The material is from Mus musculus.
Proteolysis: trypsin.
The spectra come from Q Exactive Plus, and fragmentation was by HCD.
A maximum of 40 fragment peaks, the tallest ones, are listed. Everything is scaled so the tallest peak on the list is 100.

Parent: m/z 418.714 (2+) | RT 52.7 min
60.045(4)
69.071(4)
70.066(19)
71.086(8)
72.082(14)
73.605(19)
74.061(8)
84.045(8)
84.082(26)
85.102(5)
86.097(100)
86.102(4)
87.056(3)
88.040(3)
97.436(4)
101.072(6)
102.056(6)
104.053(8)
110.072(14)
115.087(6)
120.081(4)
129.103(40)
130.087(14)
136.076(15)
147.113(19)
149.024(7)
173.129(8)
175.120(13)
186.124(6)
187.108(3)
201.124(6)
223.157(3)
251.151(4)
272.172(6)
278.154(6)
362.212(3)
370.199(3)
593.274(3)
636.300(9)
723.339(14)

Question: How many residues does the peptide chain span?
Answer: It has 7 residues.

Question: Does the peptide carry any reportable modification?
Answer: No, there is none to report.

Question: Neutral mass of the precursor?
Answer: 835.413 Da, i.e. (m/z − 1.00728) × 2.

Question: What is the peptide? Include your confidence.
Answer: ISTQEMK
Match confidence: 0.95
Also possible: nothing close

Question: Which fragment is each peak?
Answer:
- imm S, 60.045
- imm T, 74.061
- imm E-18, 84.045
- imm K-17, 84.082
- imm L/I, 86.097
- imm Q, 101.072
- imm E, 102.056
- imm M, 104.053
- y(1)-18, 129.103
- y(1)-17, 130.087
- y(1), 147.113
- a(2), 173.129
- b(2), 201.124
- y(2), 278.154
- y(5), 636.300
- y(6), 723.339

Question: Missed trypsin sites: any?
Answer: Zero.